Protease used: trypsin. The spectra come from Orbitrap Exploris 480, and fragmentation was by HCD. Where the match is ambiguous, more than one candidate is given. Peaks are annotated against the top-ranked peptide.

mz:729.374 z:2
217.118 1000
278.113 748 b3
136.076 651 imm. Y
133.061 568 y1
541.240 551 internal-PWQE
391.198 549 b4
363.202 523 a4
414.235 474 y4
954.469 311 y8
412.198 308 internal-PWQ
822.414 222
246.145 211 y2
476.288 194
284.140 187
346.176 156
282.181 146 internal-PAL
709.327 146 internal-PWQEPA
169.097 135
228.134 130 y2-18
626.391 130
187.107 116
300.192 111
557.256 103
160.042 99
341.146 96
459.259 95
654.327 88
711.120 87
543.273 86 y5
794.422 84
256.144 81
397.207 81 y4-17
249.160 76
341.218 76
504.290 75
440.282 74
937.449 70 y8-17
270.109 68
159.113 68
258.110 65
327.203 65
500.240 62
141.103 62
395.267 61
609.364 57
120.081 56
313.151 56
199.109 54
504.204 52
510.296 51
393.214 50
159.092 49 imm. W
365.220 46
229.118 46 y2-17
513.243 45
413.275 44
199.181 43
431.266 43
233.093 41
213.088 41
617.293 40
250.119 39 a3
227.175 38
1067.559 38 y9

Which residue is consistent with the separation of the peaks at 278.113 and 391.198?
The difference is 113.085, which corresponds to leucine or isoleucine (L/I), residue mass 113.084.

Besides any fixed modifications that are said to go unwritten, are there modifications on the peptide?
None.

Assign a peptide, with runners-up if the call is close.
GGYILPWQEPALN 99%

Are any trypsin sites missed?
Count: 0.

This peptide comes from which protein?
Maltase-glucoamylase (MGAM, O43451), residues 1713 to 1725.

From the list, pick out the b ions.
b3 and b4.